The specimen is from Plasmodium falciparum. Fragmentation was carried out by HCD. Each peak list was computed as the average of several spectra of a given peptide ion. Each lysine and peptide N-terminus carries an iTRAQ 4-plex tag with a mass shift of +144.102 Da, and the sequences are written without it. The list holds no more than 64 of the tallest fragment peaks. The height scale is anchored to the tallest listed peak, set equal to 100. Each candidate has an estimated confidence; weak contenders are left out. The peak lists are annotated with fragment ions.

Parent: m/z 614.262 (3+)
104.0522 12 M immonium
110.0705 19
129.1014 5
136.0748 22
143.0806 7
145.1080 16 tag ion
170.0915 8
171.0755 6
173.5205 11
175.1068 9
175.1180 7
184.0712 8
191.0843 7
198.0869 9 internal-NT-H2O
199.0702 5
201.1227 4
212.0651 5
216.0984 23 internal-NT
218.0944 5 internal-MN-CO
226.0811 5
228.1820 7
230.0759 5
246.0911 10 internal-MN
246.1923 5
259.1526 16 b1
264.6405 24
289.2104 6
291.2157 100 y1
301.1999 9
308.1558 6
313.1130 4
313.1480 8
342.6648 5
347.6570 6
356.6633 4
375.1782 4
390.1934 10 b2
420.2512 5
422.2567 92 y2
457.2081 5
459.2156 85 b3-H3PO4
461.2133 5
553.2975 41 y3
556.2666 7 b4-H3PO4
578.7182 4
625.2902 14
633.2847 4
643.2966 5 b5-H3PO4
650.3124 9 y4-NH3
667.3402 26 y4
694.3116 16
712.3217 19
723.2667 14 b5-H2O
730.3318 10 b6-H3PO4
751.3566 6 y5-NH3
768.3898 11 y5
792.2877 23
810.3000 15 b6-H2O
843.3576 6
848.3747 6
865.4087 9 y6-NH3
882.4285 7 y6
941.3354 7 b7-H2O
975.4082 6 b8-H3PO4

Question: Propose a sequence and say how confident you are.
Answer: NMS(ph)PSSMNTNMMK
Confidence: confident, 99%

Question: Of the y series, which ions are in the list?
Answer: y1, y2, y3, y4, y5 and y6.

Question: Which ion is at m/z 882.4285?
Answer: The ion y6 gives the peak at m/z 882.4285; it corresponds to the last 6 residues (NTNMMK), charge 1+.

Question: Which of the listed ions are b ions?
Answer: b1 and b2.